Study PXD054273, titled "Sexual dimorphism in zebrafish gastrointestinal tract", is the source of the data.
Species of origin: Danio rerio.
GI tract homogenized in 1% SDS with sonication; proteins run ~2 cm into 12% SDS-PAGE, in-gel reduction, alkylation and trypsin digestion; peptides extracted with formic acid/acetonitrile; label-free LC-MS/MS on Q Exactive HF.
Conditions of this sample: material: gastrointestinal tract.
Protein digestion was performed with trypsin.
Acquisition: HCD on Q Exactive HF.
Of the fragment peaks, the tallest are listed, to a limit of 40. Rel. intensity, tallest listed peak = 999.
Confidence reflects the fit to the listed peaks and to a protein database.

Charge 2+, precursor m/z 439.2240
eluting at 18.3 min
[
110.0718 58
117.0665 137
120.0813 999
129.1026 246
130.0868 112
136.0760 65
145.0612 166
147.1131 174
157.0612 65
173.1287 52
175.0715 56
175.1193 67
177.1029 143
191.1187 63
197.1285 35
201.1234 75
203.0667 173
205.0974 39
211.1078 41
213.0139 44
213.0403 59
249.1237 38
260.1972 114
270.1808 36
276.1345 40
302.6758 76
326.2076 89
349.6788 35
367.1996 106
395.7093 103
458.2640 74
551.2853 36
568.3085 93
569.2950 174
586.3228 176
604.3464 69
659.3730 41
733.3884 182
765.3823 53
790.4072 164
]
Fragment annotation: no assignments
Hits: no reliable match
Observed mass: 876.433 Da